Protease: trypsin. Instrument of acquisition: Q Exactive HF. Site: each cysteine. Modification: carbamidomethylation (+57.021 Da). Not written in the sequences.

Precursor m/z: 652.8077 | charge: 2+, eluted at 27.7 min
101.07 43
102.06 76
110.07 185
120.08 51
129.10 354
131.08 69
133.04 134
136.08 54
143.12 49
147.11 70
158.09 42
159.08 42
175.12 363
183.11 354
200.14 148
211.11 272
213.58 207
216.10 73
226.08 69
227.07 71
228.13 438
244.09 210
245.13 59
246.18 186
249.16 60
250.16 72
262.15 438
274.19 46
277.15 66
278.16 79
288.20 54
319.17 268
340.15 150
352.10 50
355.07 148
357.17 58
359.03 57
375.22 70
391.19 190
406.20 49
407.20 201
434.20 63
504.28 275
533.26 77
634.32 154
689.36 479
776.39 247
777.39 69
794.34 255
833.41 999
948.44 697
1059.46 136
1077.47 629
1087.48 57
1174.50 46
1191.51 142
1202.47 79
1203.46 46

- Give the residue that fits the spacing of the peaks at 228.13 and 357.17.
  The match is glutamate (E): gap 129.04, residue mass 129.04.

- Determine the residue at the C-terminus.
  Arginine, R.

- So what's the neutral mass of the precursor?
  Computed: 1303.601 Da. Method: (m/z − 1.00728) × 2.

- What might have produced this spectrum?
  LNEDGSGQLESR, confident, 99%

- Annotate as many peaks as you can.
  833.41: y8
948.44: y9
1077.47: y10
689.36: y6
228.13: b2
262.15: y2
175.12: y1
504.28: y4
211.11: b2-NH3
776.39: y7
244.09: internal NE
391.19: y3
340.15: b3-NH3
200.14: a2
1191.51: y11
1059.46: y10-H2O
102.06: immonium E
216.10: internal NE-CO
226.08: internal NE-H2O
245.13: y2-NH3
357.17: b3
1174.50: y11-NH3
101.07: immonium Q
158.09: y1-NH3

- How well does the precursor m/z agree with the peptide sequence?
  The theoretical m/z is 652.8075, which gives an error of +0.3 ppm.

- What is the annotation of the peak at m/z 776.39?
  m/z 776.39 is identified as y7, representing the last 7 residues (SGQLESR), charge 1+.

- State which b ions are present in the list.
  b2 and b3.